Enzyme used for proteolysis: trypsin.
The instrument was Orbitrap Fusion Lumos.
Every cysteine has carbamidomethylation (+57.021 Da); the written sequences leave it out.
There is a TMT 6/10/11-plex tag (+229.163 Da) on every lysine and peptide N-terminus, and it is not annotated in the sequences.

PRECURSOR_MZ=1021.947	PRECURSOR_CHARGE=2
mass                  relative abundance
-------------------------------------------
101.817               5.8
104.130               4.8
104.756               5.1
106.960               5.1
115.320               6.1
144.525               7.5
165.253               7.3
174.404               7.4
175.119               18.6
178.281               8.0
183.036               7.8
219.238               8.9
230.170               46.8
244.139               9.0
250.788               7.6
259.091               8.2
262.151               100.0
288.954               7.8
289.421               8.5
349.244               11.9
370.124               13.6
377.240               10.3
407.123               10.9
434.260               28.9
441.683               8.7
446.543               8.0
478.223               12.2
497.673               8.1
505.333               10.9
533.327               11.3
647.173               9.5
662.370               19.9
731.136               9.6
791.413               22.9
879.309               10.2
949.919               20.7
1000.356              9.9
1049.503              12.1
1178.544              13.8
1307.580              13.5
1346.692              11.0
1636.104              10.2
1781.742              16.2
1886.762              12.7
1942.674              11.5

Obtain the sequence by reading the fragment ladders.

For the precursor at m/z 1021.947 in charge state 2+, the neutral mass is 2041.879 Da.

y series (read from the C-terminus; start 19.018, water plus a proton):
y1 175.119: +156.101 = R
y2 262.151: +87.032 = S
y4 478.223: +216.072 = a gap, perhaps D + T, or E + S
Delta (MH+ - last y): 1564.66 = an unassigned stretch

b ions in order from the N-terminus, measured from a proton (1.007):
b1 377.240: +376.233 = F with the terminal +229.16
b2 434.260: +57.020 = G
b3 533.327: +99.067 = V
b4 662.370: +129.043 = E
b5 791.413: +129.043 = E
b7 1049.503: +258.090 = perhaps E + E
b8 1178.544: +129.041 = E
b9 1307.580: +129.036 = E
b ion 1781.742: +474.162 = an unassigned stretch
Interval from the last b ion to the full peptide (MH+ less H2O): 243.13 = a gap, perhaps R + S

Across the two ladders, b 1307.580 to the complement of y 478.223: 258.09 = perhaps E + E

From these steps alone: FGVEE[gap 258.090]EE[gap 258.09][gap 216.072]SR.

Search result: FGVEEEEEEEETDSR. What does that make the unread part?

258.090 Da is EE, whose residues add up to 258.085.
258.09 Da is EE, whose residues add up to 258.085.
216.072 Da is TD, whose residues add up to 216.075.
The peptide's calculated mass is 2041.880 Da.

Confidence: 99%
Assigned peaks:
- 175.119: y1+
- 230.170: intact tag
- 244.139: y2-H2O+
- 259.091: int(EE)
- 262.151: y2+
- 349.244: a1+
- 377.240: b1+
- 434.260: b2+
- 478.223: y4+
- 505.333: a3+
- 533.327: b3+
- 662.370: b4+
- 791.413: b5+
- 1049.503: b7+
- 1178.544: b8+
- 1307.580: b9+
- 1781.742: b13+